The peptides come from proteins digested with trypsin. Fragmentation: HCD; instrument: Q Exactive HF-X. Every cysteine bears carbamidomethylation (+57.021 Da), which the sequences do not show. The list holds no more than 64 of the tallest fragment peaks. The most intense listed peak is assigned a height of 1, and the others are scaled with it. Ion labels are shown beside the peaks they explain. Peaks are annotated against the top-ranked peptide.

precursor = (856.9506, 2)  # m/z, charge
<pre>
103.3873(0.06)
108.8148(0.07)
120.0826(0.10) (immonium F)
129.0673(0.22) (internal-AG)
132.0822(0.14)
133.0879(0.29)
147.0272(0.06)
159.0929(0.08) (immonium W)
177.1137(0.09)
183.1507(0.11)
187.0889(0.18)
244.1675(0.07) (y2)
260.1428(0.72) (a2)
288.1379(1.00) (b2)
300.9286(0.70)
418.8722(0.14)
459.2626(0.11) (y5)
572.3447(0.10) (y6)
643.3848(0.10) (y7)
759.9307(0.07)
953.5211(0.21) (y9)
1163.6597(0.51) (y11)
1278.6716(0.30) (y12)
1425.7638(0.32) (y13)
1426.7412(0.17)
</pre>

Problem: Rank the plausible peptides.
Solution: TWFDPIYFALAGSPK (0.99)